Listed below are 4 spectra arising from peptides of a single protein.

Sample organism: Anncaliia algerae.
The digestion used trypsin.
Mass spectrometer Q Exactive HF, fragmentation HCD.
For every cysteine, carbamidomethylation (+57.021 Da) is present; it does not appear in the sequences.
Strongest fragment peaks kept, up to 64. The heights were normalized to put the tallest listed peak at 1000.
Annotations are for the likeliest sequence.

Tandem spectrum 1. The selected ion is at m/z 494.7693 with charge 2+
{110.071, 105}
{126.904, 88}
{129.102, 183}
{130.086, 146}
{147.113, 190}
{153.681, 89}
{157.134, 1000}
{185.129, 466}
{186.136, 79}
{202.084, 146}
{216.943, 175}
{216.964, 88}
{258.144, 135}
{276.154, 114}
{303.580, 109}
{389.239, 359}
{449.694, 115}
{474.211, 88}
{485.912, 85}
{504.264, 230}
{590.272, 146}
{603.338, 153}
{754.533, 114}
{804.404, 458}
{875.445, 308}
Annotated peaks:
147.113 → y1 +K
276.154 → y2 +E
389.239 → y3 +L
504.264 → y4 +D
603.338 → y5 +V
804.404 → y7 +SN
875.445 → y8 +A
185.129 → b2 +LA
129.102 → y1-H2O
130.086 → y1-NH3
258.144 → y2-H2O
157.134 → a2
202.084 → internal-SN
Peptide: LASNVDLEK (near certain)

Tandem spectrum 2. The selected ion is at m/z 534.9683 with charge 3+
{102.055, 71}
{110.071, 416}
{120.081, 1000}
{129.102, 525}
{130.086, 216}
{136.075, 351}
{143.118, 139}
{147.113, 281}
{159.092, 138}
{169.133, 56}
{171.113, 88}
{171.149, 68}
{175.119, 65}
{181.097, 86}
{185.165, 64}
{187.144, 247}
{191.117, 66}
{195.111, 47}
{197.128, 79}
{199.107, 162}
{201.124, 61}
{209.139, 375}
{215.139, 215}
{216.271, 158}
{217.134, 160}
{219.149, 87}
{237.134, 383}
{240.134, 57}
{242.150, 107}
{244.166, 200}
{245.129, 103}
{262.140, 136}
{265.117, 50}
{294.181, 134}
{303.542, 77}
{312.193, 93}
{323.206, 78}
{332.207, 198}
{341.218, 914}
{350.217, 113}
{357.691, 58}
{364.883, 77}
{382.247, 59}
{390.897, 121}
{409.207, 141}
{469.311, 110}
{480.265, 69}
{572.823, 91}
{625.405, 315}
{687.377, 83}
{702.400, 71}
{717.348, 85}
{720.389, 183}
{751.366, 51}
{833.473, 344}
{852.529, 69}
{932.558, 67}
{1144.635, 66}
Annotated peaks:
147.113 → y1 +K
244.166 → y2 +P
341.218 → y3 +P
171.113 → y3^2
469.311 → y4 +K
625.405 → y6 +GV
852.529 → y8 +NL
1144.635 → y10 +YE
572.823 → y10^2
245.129 → b2 +FP
751.366 → b6
129.102 → y1-H2O
130.086 → y1-NH3
323.206 → y3-H2O
720.389 → b13-NH3^2
217.134 → a2
181.097 → internal-PT-H2O
187.144 → internal-TL-CO
195.111 → internal-PP
197.128 → internal-TL-H2O
199.107 → internal-PT
215.139 → internal-TL
294.181 → internal-PTL-H2O
312.193 → internal-PTL
382.247 → internal-GVKP
102.055 → imm. E
120.081 → imm. F
136.075 → imm. Y
Peptide: FPTLYENLGVKPPK (near certain)

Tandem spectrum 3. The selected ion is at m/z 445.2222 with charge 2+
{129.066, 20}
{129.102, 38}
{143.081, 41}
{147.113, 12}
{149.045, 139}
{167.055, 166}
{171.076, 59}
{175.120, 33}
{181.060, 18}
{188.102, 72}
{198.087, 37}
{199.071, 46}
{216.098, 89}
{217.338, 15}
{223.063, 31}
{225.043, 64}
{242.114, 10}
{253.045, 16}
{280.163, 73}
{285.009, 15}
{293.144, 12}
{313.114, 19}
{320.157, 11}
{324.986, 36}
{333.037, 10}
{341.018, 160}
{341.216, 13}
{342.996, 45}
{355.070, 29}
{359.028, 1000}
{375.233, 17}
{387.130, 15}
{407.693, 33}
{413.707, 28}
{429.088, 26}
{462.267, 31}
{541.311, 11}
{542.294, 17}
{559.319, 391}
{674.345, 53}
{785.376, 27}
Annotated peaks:
175.120 → y1 +R
375.233 → y3 +SL
462.267 → y4 +S
559.319 → y5 +P
280.163 → y5^2
674.345 → y6 +D
216.098 → b2 +NT
541.311 → y5-H2O
542.294 → y5-NH3
198.087 → b2-H2O
199.071 → b2-NH3
313.114 → b3-H2O
188.102 → a2
Peptide: NTDPSSLR (near certain)

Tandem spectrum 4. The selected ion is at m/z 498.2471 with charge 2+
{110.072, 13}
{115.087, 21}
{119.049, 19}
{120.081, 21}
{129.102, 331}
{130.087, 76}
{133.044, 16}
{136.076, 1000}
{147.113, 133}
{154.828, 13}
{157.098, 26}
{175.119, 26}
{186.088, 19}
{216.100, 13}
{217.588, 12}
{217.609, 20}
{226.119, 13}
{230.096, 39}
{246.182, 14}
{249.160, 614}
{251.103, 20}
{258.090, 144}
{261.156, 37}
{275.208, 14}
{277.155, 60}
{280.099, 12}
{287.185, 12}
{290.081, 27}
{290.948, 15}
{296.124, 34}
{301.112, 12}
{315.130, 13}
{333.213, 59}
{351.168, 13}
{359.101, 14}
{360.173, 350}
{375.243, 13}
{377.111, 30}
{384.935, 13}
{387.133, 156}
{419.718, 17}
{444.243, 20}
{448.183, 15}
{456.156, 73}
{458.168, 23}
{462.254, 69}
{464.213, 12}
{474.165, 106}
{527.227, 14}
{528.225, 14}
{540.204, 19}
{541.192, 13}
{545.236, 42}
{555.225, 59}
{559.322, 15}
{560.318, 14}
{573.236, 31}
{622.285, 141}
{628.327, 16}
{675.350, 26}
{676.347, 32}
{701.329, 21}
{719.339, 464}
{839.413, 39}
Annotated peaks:
147.113 → y1 +K
246.182 → y2 +V
333.213 → y3 +S
462.254 → y4 +E
622.285 → y5 +C
719.339 → y6 +P
360.173 → y6^2
277.155 → b2 +LY
129.102 → y1-H2O
130.087 → y1-NH3
444.243 → y4-H2O
701.329 → y6-H2O
351.168 → y6-H2O^2
249.160 → a2
230.096 → internal-PC-CO
258.090 → internal-PC
290.081 → internal-CE
359.101 → internal-CES-H2O
377.111 → internal-CES
387.133 → internal-PCE
474.165 → internal-PCES
573.236 → internal-PCESV
133.044 → imm. C(cam)
136.076 → imm. Y
Peptide: LYPCESVK (near certain)

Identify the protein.
Transitional endoplasmic reticulum ATPase (H312_01968, A0A059F104).

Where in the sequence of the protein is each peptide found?
LYPCESVK (102-109), FPTLYENLGVKPPK (229-242), LASNVDLEK (393-401), NTDPSSLR (461-468).

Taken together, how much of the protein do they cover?
5% coverage, from 39 of 768 residues.